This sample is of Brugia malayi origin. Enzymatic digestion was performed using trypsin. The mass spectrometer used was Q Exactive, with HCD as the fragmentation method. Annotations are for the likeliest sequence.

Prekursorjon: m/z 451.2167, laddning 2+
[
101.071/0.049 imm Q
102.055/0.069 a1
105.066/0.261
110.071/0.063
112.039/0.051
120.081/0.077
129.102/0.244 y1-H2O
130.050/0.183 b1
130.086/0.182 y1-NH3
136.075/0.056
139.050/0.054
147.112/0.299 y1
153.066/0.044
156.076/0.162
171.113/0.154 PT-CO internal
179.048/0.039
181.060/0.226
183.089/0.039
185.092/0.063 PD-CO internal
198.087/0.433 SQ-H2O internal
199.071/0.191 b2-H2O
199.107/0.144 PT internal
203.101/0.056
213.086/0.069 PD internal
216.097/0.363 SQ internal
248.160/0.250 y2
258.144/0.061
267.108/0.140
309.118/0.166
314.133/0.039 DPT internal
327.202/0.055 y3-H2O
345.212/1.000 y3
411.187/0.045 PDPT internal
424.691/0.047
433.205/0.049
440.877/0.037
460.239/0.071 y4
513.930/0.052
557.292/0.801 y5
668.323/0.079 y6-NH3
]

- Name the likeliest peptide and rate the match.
  [Acetyl]-SSQPDPTK, high, 99%

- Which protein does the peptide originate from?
  ATP synthase F(0) complex subunit e, mitochondrial (Bm1_24580, A8PG72), residues 2 to 9.

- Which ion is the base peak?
  For m/z 345.212, the assignment is y3: the last 3 residues (PTK), charge 1+.

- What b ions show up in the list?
  b1.

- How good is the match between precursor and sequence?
  The theoretical value, m/z 451.2167, yields a relative error of 0.0 ppm.